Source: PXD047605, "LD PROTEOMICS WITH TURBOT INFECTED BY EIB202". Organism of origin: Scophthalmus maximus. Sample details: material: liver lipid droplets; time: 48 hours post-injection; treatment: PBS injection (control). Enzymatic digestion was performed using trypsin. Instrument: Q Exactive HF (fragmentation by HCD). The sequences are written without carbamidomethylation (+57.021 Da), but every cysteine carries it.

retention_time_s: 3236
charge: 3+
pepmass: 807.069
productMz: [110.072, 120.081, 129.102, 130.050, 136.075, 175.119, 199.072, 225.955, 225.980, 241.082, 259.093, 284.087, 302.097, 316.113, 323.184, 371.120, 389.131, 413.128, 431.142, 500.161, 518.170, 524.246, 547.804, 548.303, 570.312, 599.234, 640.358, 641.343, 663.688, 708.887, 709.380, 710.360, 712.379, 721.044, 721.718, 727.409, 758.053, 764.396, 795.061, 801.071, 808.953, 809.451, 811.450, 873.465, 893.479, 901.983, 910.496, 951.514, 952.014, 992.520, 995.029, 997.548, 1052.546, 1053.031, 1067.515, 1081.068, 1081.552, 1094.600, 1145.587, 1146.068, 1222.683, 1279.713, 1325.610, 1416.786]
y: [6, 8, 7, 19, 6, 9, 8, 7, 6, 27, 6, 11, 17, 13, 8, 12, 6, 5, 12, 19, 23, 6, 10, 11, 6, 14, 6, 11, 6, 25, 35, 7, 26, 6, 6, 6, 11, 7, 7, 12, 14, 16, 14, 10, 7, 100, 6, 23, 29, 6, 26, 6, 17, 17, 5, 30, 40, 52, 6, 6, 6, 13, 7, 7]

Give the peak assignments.
175.119 -> y1, 570.312 -> y4, 641.343 -> y5, 712.379 -> y6, 811.450 -> y7, 997.548 -> y9, 1094.600 -> y10, 547.804 -> y10++, 1222.683 -> y11, 1279.713 -> y12, 640.358 -> y12++, 1416.786 -> y13, 708.887 -> y13++, 808.953 -> y15++, 873.465 -> y16++, 901.983 -> y17++, 951.514 -> y18++, 995.029 -> y19++, 1052.546 -> y20++, 1081.068 -> y21++, 721.044 -> y21+++, 1145.587 -> y22++, 130.050 -> b1, 259.093 -> b2, 316.113 -> b3, 431.142 -> b4, 518.170 -> b5, 1325.610 -> b13, 893.479 -> y8-NH3, 241.082 -> b2-H2O, 413.128 -> b4-H2O, 500.161 -> b5-H2O, 599.234 -> b6-H2O, 801.071 -> parent-H2O+++, 284.087 -> int EGD-H2O, 302.097 -> int EGD, 323.184 -> int HGK, 389.131 -> int EGDS, 110.072 -> imm(H), 120.081 -> imm(F), 548.303 -> y10++ isotope, 809.451 -> y15++ isotope, 952.014 -> y18++ isotope

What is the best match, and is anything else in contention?
[Acetyl]-SEGDSVGESIHGKPSVVAAFFTR
Probability correct: 99%
Other candidates: none found